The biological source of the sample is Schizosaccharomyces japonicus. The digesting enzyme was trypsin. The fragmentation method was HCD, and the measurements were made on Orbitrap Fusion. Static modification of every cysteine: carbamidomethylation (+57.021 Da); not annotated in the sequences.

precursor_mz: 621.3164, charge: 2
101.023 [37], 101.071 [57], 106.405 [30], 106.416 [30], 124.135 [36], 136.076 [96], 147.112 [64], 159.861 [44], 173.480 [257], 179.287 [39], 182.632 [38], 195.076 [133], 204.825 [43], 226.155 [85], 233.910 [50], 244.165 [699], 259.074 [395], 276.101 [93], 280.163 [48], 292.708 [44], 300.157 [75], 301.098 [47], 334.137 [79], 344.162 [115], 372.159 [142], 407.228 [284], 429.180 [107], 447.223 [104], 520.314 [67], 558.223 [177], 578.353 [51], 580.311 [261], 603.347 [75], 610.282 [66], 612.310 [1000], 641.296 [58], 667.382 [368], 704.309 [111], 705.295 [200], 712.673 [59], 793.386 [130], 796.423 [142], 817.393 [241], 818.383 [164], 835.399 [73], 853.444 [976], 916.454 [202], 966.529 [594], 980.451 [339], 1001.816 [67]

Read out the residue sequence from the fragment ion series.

From precursor m/z 621.3164 and charge 2+, the neutral mass comes to 1240.618 Da.

The y series is read from the C-terminus and starts from water plus a proton (19.018):
y1 147.112: +128.094 = K
y2 244.165: +97.053 = P
y3 407.228: +163.063 = Y
y4 520.314: +113.086 = L/I
y5 667.382: +147.068 = F
y6 796.423: +129.041 = E
y7 853.444: +57.021 = G
y8 966.529: +113.085 = L/I
What is left from the last y ion to MH+: 275.10 = possibly M(+15.99) + Q

b series | from N-terminus | start H+ (1.007):
b2 276.101: +275.094 = possibly M(+15.99) + Q
b? 835.399: +559.298 = an unread stretch
MH+ - H2O - last b ion: 388.22 = an unread stretch

What the steps support is [gap 275.094]LGEFLYPK; they leave the rest open. L = Leu or Ile.

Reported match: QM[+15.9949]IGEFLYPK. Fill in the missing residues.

- QM[+15.9949]: calculated 275.094, observed 275.094
Total: 1240.616 Da calculated, 1240.618 Da from the precursor.

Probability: 99%
Explained peaks: 101.07 a1, 136.08 immonium Y, 147.11 y1, 226.16 y2-H2O, 244.17 y2, 259.07 b2-NH3, 276.10 b2, 300.16 internal IGE, 334.14 internal GEF, 372.16 b3-NH3, 407.23 y3, 429.18 b4-NH3, 447.22 internal IGEF, 520.31 y4, 558.22 b5-NH3, 612.31 precursor-H2O(2+), 667.38 y5, 704.31 b6-H2O, 705.30 b6-NH3, 796.42 y6, 817.39 b7-H2O, 835.40 b7, 853.44 y7, 966.53 y8, 980.45 b8-H2O